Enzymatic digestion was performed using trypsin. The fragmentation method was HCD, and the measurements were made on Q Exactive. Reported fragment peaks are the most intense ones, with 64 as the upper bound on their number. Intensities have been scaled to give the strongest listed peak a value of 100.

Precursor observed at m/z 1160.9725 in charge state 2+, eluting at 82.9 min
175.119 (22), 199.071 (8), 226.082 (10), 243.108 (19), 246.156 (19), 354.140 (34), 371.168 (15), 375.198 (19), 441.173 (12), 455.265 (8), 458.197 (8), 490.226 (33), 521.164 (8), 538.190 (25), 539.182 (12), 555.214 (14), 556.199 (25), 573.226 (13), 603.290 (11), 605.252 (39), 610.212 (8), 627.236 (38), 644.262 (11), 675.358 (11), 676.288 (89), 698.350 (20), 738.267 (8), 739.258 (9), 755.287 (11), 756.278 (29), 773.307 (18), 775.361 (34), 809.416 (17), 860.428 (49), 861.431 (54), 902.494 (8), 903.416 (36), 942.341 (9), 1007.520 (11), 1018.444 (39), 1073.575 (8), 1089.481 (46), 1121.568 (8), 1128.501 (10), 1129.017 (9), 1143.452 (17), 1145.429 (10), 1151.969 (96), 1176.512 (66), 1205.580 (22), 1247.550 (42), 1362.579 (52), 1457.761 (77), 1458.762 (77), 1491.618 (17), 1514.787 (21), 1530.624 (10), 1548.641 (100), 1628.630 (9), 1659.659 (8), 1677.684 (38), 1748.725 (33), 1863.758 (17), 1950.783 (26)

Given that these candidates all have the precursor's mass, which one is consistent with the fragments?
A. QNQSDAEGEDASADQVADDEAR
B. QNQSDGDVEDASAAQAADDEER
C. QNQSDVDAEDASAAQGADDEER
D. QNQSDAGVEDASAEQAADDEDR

Answer: A

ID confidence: 0.99
Peak assignments:
  175.119 y1
  226.082 b2-NH3
  243.108 b2
  246.156 y2
  354.140 b3-NH3
  371.168 b3
  375.198 y3
  441.173 b4-NH3
  458.197 b4
  490.226 y4
  555.214 b5-H2O
  556.199 b5-NH3
  573.226 b5
  605.252 y5
  627.236 b6-NH3
  644.262 b6
  676.288 y6
  756.278 b7-NH3
  773.307 b7
  775.361 y7
  903.416 y8
  942.341 b9-NH3
  1018.444 y9
  1089.481 y10
  1145.429 b11
  1151.969 precursor-H2O(2+)
  1176.512 y11
  1247.550 y12
  1362.579 y13
  1491.618 y14
  1530.624 y15-H2O
  1548.641 y15
  1628.630 b16-NH3
  1659.659 y16-H2O
  1677.684 y16
  1748.725 y17
  1863.758 y18
  1950.783 y19